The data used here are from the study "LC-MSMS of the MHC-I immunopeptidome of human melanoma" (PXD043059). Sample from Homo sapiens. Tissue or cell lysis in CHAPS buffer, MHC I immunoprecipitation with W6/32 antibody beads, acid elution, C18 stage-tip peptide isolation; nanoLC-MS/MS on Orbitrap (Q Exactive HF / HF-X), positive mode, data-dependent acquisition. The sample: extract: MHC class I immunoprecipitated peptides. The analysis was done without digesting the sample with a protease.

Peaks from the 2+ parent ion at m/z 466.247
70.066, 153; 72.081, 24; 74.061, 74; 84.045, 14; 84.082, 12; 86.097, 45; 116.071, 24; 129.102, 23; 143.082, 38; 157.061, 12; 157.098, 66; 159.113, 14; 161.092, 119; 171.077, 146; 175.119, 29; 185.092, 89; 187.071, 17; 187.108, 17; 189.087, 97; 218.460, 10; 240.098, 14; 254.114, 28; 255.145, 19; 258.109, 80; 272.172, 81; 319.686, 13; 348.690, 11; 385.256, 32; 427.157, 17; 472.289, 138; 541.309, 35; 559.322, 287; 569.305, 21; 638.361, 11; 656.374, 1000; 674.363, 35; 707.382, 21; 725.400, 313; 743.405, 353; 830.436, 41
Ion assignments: 70.066 is imm(P), 74.061 is a1, 86.097 is imm(L/I), 157.098 is internal SP-CO, 161.092 is a2, 171.077 is b2-H2O, 175.119 is y1, 185.092 is internal SP, 189.087 is b2, 255.145 is y2-NH3, 258.109 is b3-H2O, 272.172 is y2, 319.686 is y6-H2O^2, 385.256 is y3, 472.289 is y4, 541.309 is y5-H2O, 559.322 is y5, 638.361 is y6-H2O, 656.374 is y6, 725.400 is y7-H2O, 743.405 is y7, 830.436 is y8
Peptide matches:
* TSSPSSIPR: 99%
Mods: none | Calculated monoisotopic mass: 930.4771 Da | Intensity explained: 90% | Cleavages seen: 8 of 8 | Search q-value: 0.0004 | Protein: Fibrinogen silencer-binding protein (FSBP, O95073) | Position in protein: 204-212 | Organism: Homo sapiens | Observed mass: 930.479 Da